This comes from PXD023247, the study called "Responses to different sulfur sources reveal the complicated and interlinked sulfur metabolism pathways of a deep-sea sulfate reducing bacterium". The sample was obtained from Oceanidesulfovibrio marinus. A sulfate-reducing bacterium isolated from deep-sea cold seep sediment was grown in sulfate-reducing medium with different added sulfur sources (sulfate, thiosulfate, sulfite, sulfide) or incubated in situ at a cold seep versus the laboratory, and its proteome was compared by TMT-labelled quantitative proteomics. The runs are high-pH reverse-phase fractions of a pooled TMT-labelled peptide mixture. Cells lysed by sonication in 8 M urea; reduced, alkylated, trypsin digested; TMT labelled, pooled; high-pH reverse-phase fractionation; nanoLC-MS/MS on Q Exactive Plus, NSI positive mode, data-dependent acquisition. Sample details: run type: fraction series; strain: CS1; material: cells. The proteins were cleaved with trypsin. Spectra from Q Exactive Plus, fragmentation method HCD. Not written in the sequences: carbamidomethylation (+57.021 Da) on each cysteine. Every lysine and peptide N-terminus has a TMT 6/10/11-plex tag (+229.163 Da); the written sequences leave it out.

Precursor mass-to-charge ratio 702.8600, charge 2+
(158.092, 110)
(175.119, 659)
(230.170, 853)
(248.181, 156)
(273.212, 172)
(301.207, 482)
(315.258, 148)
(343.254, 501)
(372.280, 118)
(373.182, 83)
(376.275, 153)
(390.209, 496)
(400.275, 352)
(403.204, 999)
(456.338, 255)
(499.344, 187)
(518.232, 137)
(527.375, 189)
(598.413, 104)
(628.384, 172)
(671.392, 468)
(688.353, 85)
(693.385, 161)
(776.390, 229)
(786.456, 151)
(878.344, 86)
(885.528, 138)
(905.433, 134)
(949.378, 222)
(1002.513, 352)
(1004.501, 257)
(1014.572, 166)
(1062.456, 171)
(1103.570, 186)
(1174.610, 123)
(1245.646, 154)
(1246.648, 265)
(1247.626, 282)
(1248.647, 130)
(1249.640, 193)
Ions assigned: 403.204 (y4), 230.170 (tag ion), 175.119 (y1), 343.254 (b1), 1002.513 (b7), 456.338 (b2), 949.378 (y9), 527.375 (b3), 1062.456 (y10), 315.258 (a1), 518.232 (y5), 158.092 (y1-NH3), 598.413 (b4), 878.344 (y8)
Possible sequences: {"LIAACEDGGNR": "99%"}
PTMs: only the fixed ones | Elemental formula: C54[13C]4H98N17[15N]O20S | Precursor mass error: +1.7 ppm | Explained intensity: 47% | Precursor neutral mass: 1403.705 Da | Order not shown by the fragments: C5-E6, G8-N10
Another precursor seems to contribute: AVVESAVESGAR (2+), giving 390.209 (y4), 400.275 (b2), 499.344 (b3), 628.384 (b4), 776.390 (y8), 786.456 (b6), 885.528 (b7), 905.433 (y9), 1004.501 (y10), 1014.572 (b8), 1103.570 (y11)